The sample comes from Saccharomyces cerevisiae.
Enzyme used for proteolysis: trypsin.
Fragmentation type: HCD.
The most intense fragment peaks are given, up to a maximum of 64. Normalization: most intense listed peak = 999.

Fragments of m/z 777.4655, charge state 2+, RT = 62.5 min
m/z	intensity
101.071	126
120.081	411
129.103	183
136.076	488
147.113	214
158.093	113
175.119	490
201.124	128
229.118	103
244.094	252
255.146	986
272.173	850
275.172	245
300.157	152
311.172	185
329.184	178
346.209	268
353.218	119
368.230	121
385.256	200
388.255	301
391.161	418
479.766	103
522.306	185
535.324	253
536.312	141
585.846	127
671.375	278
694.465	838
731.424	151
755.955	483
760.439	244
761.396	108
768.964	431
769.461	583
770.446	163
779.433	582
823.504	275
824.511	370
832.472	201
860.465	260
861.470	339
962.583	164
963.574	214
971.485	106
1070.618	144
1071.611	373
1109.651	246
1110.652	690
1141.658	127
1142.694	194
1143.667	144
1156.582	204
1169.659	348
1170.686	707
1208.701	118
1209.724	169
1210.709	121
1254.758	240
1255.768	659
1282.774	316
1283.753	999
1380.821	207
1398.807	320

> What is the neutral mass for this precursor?
Neutral mass = 2 × (m/z − 1.00728) = 1552.916 Da.

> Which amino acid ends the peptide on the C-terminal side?
Arginine, R.

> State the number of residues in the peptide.
Residue count: 14.

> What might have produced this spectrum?
LGGTVFREPIVIPR
Reliability: near certain

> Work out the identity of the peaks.
120.081: immonium F
158.093: y1-NH3
175.119: y1
255.146: y2-NH3
272.173: y2
311.172: b4-H2O
329.184: b4
368.230: y3-NH3
385.256: y3
694.465: y6
731.424: b7
768.964: precursor-NH3²⁺
769.461: precursor-NH3²⁺ 13C
823.504: y7
832.472: a8
860.465: b8
962.583: y8-NH3
1070.618: b10
1109.651: y9-NH3
1169.659: b11
1208.701: y10-NH3
1254.758: a12
1282.774: b12